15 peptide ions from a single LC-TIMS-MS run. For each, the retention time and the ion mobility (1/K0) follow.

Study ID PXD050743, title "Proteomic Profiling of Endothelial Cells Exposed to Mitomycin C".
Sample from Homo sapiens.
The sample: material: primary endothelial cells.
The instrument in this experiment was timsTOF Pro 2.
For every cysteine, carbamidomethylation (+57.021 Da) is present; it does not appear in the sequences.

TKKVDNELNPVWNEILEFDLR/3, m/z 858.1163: 59.3 min, 1/K0 0.965
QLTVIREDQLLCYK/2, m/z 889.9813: 37.7 min, 1/K0 1.132
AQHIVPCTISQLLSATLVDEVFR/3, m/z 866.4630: 62.9 min, 1/K0 1.001
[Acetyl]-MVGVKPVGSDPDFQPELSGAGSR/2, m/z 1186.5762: 44.3 min, 1/K0 1.286
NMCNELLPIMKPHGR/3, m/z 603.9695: 32.7 min, 1/K0 0.832
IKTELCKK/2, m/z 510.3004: 6.5 min, 1/K0 0.859
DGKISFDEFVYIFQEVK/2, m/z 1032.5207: 61.6 min, 1/K0 1.189
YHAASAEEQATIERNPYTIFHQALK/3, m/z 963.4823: 35.9 min, 1/K0 1.105
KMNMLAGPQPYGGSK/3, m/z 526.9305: 19.9 min, 1/K0 0.749
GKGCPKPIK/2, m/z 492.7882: 5.2 min, 1/K0 0.823
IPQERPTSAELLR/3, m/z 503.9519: 20.2 min, 1/K0 0.771
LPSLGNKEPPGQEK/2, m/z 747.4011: 14.7 min, 1/K0 1.036
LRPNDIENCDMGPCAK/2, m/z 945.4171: 18.1 min, 1/K0 1.125
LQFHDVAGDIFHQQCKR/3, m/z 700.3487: 31.7 min, 1/K0 0.943
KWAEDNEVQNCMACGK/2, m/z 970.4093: 15.5 min, 1/K0 1.125